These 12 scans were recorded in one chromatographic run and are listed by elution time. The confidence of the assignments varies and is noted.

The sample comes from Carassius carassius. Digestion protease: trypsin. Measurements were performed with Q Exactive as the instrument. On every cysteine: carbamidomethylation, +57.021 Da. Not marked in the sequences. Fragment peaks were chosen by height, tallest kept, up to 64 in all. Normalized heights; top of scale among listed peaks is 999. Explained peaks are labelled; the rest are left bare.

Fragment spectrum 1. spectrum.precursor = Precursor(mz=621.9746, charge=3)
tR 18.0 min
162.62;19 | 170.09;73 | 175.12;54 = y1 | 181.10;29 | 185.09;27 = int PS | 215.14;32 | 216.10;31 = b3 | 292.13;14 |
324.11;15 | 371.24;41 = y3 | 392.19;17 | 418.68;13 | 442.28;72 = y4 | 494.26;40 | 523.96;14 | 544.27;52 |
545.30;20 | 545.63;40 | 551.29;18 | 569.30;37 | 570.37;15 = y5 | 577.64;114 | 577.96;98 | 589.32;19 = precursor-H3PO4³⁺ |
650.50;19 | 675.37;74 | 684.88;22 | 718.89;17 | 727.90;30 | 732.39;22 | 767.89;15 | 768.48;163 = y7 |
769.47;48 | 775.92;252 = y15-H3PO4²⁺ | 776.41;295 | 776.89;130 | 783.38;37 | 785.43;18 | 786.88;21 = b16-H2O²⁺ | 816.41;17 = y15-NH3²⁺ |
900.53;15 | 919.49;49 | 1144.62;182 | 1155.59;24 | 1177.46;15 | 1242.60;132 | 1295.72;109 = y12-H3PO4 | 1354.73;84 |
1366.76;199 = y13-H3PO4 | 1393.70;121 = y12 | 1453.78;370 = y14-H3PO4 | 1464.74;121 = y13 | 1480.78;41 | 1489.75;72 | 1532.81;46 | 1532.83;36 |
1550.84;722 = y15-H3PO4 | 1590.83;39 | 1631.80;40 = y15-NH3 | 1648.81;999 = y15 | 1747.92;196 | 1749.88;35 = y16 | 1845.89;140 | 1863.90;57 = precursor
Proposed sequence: GGTPSASTRNS[+79.9663]PTKAPVR, probability 0.80; GGTPSAS[+79.9663]TRNSPTKAPVR, probability 0.10; GGTPSAST[+79.9663]RNSPTKAPVR, probability 0.05

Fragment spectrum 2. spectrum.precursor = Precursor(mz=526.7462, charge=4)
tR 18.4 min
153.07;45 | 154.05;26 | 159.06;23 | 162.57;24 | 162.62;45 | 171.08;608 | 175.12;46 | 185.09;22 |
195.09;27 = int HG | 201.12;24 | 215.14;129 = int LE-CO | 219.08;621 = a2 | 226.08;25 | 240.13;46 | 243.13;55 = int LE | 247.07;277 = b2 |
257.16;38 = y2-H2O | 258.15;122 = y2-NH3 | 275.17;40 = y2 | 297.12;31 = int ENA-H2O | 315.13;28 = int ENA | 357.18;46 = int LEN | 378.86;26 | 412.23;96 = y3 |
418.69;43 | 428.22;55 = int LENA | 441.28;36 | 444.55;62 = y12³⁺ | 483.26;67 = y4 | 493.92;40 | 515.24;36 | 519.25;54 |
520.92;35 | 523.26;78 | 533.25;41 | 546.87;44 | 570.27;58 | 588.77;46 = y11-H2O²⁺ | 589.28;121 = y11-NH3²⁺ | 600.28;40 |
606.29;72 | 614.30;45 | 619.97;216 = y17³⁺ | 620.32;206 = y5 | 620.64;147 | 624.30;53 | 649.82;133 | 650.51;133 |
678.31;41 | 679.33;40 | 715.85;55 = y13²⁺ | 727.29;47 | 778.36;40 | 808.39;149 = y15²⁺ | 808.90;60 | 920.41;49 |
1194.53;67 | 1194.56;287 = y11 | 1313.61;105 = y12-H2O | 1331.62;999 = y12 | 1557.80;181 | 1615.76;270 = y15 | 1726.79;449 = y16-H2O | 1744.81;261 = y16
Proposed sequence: DMLENAVHGSSNTQHAHQK, probability 0.99
Elemental formula: C85H134N30O31S
Theoretical neutral mass: 2102.9552 Da

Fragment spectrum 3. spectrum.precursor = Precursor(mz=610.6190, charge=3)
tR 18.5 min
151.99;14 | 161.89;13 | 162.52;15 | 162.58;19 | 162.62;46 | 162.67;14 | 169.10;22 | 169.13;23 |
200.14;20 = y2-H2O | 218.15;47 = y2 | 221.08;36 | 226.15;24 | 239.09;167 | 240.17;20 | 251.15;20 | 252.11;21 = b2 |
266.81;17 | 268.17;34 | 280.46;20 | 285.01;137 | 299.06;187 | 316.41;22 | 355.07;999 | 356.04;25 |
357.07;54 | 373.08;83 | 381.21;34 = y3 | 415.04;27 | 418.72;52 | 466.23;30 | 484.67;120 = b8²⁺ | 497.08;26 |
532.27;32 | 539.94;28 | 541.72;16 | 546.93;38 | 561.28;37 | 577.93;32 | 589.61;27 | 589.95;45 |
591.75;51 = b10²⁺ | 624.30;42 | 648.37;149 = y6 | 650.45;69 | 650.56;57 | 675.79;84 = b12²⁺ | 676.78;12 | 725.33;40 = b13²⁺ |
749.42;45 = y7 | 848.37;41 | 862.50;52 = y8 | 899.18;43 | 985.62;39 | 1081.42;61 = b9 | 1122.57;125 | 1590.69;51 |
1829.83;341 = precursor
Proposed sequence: HNNCM[+15.9949]ASHLTPAVYAK, probability 0.90
Elemental formula: C77H120N24O24S2
Theoretical neutral mass: 1828.8349 Da

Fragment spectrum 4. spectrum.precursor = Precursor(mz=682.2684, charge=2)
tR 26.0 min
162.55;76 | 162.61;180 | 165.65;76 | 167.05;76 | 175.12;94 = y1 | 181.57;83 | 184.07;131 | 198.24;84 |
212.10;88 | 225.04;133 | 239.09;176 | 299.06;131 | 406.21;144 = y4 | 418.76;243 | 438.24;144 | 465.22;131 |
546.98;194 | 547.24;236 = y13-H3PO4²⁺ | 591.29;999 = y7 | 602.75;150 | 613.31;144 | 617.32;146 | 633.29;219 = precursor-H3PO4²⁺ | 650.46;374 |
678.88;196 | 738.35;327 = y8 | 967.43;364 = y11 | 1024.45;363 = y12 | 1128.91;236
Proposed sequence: TAS[+79.9663]GGGDFGGAGSSR, probability 0.60; T[+79.9663]ASGGGDFGGAGSSR, probability 0.35

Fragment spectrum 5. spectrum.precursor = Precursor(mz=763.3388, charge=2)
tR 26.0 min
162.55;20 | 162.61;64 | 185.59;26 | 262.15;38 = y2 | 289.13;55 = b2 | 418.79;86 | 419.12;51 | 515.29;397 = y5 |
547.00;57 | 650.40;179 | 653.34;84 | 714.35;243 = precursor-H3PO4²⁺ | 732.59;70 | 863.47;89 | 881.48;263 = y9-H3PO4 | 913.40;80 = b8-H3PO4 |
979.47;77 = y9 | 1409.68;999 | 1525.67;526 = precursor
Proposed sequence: KCEEPLSS[+79.9663]PGVSR, probability 0.80; KCEEPLS[+79.9663]SPGVSR, probability 0.10

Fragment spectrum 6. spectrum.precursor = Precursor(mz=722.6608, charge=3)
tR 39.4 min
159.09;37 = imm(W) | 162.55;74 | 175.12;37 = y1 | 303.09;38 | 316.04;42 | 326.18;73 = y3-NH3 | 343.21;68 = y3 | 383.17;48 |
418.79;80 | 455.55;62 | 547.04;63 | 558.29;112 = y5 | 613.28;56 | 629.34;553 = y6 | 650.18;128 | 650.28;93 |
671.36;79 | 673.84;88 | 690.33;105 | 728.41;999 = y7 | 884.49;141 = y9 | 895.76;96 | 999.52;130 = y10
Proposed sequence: SGGS[+79.9663]KAWGNNQDGVVASQPAR, probability 0.50; S[+79.9663]GGSKAWGNNQDGVVASQPAR, probability 0.40

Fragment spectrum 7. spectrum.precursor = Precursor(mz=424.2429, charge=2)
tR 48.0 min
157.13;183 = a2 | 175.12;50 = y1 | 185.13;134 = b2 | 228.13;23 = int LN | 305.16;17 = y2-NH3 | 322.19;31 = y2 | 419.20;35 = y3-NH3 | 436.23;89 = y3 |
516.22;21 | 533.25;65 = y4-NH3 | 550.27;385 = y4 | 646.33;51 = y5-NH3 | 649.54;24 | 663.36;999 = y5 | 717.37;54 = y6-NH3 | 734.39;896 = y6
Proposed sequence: IALNNFR, probability 0.99
Elemental formula: C38H62N12O10
Theoretical neutral mass: 846.4712 Da

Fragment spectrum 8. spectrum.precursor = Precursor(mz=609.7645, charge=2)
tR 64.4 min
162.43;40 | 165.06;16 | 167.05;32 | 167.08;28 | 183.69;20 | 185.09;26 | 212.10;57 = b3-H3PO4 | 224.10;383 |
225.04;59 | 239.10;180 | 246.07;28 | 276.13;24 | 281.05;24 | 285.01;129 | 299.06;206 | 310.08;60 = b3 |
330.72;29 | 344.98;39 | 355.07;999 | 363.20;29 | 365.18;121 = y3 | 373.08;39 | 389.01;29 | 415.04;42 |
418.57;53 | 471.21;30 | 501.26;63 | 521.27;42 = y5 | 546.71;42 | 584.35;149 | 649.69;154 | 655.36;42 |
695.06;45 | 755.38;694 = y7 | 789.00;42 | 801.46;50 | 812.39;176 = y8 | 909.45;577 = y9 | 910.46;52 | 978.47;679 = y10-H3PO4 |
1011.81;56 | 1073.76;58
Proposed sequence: AAS[+79.9663]PGFSGVSMK, probability 0.99
Elemental formula: C49H80N13O19PS
Theoretical neutral mass: 1217.5152 Da

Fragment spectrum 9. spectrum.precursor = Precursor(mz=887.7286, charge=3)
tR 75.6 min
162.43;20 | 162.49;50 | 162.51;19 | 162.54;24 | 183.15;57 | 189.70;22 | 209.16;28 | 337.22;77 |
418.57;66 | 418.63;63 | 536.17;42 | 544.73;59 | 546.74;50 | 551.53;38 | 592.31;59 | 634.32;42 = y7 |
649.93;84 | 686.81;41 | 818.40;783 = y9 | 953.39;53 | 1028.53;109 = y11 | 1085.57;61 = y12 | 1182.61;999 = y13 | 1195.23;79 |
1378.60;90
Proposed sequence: ARSAS[+79.9663]TS[+79.9663]PSQAFQPGPIPSSGAGSQK, probability 0.15; ARS[+79.9663]ASTS[+79.9663]PSQAFQPGPIPSSGAGSQK, probability 0.15; ARSASTS[+79.9663]PS[+79.9663]QAFQPGPIPSSGAGSQK, probability 0.10; ARSAST[+79.9663]S[+79.9663]PSQAFQPGPIPSSGAGSQK, probability 0.05; something unlisted, probability 0.55

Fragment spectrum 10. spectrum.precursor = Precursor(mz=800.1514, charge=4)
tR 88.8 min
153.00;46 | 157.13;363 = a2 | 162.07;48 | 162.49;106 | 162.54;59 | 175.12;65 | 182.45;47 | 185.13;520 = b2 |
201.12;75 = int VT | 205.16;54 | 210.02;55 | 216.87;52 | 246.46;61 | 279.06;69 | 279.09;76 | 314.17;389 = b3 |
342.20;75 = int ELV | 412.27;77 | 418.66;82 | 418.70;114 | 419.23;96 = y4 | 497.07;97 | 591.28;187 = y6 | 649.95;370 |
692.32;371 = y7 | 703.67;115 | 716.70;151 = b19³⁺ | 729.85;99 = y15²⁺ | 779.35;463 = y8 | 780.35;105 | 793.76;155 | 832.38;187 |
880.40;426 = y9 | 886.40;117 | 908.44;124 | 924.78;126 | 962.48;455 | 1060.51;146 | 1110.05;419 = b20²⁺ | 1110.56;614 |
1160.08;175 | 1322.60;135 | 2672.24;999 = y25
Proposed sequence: LAELVIEVLHQNQDHHAEAAVTSTGDQSGK, probability 0.90
Elemental formula: C135H217N41O49
Theoretical neutral mass: 3196.5749 Da

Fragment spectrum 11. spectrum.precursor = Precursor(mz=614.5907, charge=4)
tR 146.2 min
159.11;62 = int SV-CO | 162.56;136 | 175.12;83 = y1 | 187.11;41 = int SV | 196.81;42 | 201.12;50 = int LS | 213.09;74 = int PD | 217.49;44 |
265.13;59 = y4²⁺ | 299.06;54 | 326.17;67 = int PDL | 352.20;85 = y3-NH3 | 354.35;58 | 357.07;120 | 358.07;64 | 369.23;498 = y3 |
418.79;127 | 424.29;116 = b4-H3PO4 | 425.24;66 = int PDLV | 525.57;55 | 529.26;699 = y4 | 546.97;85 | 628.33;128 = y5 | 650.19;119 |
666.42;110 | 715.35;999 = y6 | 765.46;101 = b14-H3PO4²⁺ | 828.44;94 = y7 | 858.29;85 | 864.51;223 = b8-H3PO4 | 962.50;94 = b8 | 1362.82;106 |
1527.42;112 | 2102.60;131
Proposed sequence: KLS[+79.9663]LPTELKPDLVLLSVCPPR, probability 0.65; KLSLPT[+79.9663]ELKPDLVLLSVCPPR, probability 0.25

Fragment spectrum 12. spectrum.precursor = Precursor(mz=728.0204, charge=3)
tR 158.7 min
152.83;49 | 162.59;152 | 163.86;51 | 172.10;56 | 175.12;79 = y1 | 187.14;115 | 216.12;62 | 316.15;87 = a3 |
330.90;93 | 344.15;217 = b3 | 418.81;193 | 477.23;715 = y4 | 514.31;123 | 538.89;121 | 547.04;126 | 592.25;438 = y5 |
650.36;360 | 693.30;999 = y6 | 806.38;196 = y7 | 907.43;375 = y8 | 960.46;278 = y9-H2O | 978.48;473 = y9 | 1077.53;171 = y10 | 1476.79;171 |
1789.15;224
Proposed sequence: DDLFNTNATIVATLTDACAR, probability 0.90
Elemental formula: C91H148N26O34S
Theoretical neutral mass: 2181.0372 Da